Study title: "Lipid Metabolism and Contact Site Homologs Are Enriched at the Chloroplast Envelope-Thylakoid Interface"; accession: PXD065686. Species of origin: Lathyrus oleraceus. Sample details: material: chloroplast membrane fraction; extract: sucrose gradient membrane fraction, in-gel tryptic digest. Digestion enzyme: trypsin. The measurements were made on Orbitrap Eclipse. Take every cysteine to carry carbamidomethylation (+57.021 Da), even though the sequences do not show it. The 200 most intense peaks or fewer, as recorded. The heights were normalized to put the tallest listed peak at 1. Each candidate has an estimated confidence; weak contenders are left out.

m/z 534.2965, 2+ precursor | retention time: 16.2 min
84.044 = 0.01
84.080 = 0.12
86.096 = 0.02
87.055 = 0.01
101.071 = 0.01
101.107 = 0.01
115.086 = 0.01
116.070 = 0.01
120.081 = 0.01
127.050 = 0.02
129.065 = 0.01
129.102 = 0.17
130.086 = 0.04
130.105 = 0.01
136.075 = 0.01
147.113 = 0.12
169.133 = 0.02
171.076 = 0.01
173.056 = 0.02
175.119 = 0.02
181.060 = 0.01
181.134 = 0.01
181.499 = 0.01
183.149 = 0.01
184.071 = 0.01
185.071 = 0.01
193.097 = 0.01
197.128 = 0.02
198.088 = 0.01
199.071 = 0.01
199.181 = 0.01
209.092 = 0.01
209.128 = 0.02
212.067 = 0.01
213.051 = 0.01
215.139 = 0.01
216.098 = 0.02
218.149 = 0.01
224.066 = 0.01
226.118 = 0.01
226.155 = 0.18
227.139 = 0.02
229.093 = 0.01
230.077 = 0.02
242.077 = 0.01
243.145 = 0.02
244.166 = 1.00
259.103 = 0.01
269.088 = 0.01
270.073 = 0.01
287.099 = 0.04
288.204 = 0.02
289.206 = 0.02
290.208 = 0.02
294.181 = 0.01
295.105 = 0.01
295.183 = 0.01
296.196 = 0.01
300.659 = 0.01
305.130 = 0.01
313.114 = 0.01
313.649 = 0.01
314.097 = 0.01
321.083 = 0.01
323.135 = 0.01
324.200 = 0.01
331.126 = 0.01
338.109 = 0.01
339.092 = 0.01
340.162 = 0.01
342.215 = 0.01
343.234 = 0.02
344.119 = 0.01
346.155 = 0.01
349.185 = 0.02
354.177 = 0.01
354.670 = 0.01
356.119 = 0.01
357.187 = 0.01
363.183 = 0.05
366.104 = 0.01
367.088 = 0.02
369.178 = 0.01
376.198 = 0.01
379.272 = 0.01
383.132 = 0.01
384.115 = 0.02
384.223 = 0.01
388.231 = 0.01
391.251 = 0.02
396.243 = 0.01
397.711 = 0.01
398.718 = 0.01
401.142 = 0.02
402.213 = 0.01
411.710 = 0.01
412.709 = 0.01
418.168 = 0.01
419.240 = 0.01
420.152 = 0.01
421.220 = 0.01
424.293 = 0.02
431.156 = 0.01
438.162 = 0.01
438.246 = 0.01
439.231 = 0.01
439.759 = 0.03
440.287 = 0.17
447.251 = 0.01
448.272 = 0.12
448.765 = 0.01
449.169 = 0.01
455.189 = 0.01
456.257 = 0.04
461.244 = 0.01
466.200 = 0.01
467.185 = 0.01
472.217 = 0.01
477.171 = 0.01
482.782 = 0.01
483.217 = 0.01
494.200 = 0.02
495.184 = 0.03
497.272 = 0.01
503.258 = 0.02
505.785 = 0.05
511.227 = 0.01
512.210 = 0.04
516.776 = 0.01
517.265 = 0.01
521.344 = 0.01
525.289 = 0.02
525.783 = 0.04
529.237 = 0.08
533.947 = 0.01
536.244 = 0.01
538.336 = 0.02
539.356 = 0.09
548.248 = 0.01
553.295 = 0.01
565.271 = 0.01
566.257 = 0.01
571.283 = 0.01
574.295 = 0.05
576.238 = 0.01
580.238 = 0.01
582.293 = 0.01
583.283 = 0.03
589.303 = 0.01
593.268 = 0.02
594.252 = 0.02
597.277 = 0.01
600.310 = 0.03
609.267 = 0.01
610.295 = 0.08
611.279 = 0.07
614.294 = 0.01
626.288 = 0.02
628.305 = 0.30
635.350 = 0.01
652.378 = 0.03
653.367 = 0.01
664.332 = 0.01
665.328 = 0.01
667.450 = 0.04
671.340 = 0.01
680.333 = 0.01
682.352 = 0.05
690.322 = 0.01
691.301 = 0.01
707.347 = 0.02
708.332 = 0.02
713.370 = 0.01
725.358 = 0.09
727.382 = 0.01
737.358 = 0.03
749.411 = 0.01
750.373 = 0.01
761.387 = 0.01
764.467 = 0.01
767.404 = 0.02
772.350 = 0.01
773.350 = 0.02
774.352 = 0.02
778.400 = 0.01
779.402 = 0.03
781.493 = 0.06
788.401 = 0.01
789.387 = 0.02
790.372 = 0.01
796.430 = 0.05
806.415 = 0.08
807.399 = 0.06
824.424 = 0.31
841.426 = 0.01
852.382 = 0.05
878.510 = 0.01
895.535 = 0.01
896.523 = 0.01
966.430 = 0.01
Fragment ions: 147.113 y1 +K, 244.166 y2 +P, 343.234 y3 +V, 440.287 y4 +P, 539.356 y5 +V, 667.450 y6 +K, 781.493 y7 +N, 391.251 y7++, 895.535 y8 +N, 448.272 y8++, 505.785 y9++ +N(deam), 173.056 b2 +GN(deam), 287.099 b3 +N, 401.142 b4 +N, 529.237 b5 +K, 628.305 b6 +V, 725.358 b7 +P, 363.183 b7++, 824.424 b8 +V, 461.244 b9++ +P, 129.102 y1-H2O, 130.086 y1-NH3, 226.155 y2-H2O, 227.139 y2-NH3, 764.467 y7-NH3, 878.510 y8-NH3, 439.759 y8-NH3++, 497.272 y9-NH3++, 269.088 b3-H2O, 270.073 b3-NH3, 383.132 b4-H2O, 384.115 b4-NH3, 511.227 b5-H2O, 512.210 b5-NH3, 610.295 b6-H2O, 611.279 b6-NH3, 707.347 b7-H2O, 708.332 b7-NH3, 354.177 b7-H2O++, 354.670 b7-NH3++, 806.415 b8-H2O, 807.399 b8-NH3, 259.103 a3, 600.310 a6, 796.430 a8, 525.289 prec-H2O++, 525.783 prec-NH3++, 169.133 internal VP-CO, 197.128 internal VP, 229.093 internal NN, 230.077 internal N(deam)N, 243.145 internal NK, 294.181 internal PVP, 296.196 internal VPV, 342.215 internal NKV, 344.119 internal N(deam)NN, 357.187 internal NNK, 424.293 internal KVPV, 456.257 internal NNKV, 472.217 internal N(deam)NNK, 84.080 imm. K-NH3, 87.055 imm. N, 101.107 imm. K, 130.105 y1-H2O iso1
Matches:
1. GN(deam)NNKVPVPK | secure
Molecular formula: C46H78N14O15
Monoisotopic mass: 1066.5771 Da
Precursor error: +1.3 ppm
Share of listed intensity explained: 74%
Backbone bonds with an ion: 9 of 9
Protein match: Uncharacterized protein (KIW84_024496, A0A9D5B7S8)
Measured neutral mass: 1066.578 Da
Stretches of unproven order: none